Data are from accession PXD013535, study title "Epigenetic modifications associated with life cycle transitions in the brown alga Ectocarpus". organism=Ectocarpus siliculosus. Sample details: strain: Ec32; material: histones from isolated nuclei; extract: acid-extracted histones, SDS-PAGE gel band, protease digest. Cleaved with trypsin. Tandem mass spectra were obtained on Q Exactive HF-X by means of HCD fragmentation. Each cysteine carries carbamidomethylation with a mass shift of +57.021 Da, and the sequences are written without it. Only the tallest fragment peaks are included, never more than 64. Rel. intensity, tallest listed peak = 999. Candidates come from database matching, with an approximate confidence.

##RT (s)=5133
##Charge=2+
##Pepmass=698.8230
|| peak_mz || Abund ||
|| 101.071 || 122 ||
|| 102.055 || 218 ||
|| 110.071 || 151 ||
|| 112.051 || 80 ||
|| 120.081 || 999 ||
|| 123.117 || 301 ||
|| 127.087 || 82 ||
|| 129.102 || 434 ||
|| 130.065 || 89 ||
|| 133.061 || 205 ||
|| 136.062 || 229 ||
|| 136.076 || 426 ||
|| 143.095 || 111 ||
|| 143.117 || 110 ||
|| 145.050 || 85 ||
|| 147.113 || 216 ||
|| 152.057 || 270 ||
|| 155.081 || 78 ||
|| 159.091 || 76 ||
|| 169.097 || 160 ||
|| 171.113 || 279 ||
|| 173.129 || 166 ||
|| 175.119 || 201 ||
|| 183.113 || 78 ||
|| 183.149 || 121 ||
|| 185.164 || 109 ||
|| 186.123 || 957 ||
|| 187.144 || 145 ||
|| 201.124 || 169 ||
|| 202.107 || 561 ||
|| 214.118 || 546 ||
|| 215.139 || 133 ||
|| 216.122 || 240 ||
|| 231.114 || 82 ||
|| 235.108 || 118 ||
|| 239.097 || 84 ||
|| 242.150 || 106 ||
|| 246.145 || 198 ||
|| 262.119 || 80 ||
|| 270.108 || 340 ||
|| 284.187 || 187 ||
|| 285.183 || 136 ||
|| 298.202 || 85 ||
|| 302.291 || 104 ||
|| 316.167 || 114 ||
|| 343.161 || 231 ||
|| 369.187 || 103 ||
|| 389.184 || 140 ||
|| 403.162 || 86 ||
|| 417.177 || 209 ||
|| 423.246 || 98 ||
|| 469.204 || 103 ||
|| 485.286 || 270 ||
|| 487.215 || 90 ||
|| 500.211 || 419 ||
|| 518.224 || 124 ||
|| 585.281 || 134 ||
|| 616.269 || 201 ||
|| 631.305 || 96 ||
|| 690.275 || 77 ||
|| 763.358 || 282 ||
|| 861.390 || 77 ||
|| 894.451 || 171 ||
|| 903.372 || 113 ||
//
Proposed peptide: NVEGSFPGDFTLGG [0.99]
Chemical formula: C62H89N15O22; Theoretical neutral mass: 1395.6307 Da; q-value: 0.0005; Observed mass: 1395.631 Da; Order not shown by the fragments: N1-V2, G4-S5, P7-T11
Marked peaks:
imm E	102.055
imm F	120.081
y2	133.061
a2	186.123
b2	214.118
y3	246.145
internal PGD	270.108
b3	343.161
internal GSFP	389.184
internal FPGD	417.177
b5-H2O	469.204
b5	487.215
internal PGDFT	518.224
b6-H2O	616.269
internal PGDFTL	631.305
y8	763.358